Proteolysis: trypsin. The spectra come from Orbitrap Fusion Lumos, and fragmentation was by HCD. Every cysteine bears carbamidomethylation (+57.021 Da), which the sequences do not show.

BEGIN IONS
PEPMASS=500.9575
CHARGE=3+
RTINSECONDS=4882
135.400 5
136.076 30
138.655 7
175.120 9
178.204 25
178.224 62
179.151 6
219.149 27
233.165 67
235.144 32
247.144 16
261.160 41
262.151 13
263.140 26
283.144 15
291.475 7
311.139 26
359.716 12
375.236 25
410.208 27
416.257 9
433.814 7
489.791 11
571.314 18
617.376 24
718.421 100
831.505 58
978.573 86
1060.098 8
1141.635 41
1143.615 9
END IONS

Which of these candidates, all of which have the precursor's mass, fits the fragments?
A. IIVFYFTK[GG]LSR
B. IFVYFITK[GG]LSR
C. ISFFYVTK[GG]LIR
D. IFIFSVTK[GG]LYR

Candidate B.

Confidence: 99%
Interpreted peaks: 718.421 (y5), 978.573 (y7), 233.165 (a2), 831.505 (y6), 261.160 (b2), 1141.635 (y8), 235.144 (internal VY-CO), 136.076 (Y immonium), 410.208 (internal FVY), 219.149 (internal FV-CO), 263.140 (internal VY), 311.139 (internal YF), 375.236 (y3), 617.376 (y4), 247.144 (internal FV), 283.144 (internal YF-CO), 262.151 (y2), 359.716 (y5++), 489.791 (y7++), 175.120 (y1), 416.257 (y6++)